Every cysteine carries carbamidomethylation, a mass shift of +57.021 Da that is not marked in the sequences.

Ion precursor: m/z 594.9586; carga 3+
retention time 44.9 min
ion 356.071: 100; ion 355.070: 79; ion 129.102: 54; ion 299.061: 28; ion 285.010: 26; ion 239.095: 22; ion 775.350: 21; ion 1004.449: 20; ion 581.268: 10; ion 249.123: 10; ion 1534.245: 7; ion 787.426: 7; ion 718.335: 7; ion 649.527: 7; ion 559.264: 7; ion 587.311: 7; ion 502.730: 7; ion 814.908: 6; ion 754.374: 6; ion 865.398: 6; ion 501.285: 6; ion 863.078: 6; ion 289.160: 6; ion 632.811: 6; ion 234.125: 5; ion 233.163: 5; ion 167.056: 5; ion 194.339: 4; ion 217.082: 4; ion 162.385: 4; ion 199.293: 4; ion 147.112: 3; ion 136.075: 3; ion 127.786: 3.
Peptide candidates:
  FEKNFITQGHYENR | secure, 99%
Theoretical neutral mass: 1781.8485 Da
Explained intensity: 19%
Backbone bonds with an ion: 7 of 13
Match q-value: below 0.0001
From protein: V-type proton ATPase subunit B 1 (vha-12, Q19626)
Organism: Caenorhabditis elegans
Precursor neutral mass: 1781.854 Da
Stretches of unproven order: F1-N4, T7-Q8, Y11-E12, N13-R14
Peaks accounted for: 136.075 Imm-Y, 249.123 a2, 289.160 y2, 502.730 y8(2+), 559.264 y9(2+), 581.268 y4, 632.811 y10(2+), 718.335 y5, 775.350 y6, 1004.449 y8

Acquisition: The sample derives from Caenorhabditis elegans. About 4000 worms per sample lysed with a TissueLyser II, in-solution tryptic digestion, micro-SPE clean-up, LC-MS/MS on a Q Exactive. The sample: material: whole worms; extract: tryptic digest of worm lysate. Protease: trypsin. Instrument: Q Exactive.